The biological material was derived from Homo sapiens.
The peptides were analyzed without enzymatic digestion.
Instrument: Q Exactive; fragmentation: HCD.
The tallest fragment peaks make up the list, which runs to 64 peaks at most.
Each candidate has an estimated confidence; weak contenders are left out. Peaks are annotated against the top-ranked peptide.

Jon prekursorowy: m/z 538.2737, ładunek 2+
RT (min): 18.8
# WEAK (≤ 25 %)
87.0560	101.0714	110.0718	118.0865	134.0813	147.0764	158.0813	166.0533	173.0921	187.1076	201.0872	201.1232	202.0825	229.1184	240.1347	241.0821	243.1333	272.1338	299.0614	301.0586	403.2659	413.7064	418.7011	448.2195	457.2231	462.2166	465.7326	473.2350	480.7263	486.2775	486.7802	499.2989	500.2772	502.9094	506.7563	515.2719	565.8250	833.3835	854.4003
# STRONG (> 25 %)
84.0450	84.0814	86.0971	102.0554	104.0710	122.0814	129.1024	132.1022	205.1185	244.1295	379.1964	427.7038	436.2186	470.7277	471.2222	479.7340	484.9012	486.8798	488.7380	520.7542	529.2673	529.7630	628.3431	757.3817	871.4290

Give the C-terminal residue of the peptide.
Valine [V].

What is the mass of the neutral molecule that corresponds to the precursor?
Neutral mass = 2 × (m/z − 1.00728) = 1074.533 Da.

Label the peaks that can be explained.
529.7630 (prec-NH3++); 529.2673 (prec-H2O++); 102.0554 (imm E); 471.2222 (b8-NH3++); 205.1185 (y2); 479.7340 (b8++); 757.3817 (b6); 84.0814 (imm K-NH3); 244.1295 (DK internal); 427.7038 (b7-NH3++); 871.4290 (b7); 628.3431 (b5); 470.7277 (b8-H2O++); 379.1964 (b6++); 84.0450 (imm E-H2O); 436.2186 (b7++); 499.2989 (b4); 118.0865 (y1); 202.0825 (NS internal); 854.4003 (b7-NH3); 87.0560 (imm N); 272.1338 (b2); 229.1184 (VE internal); 187.1076 (y2-H2O); 201.1232 (VE-CO internal)

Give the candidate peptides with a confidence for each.
#1 RDKVEENSV: 0.99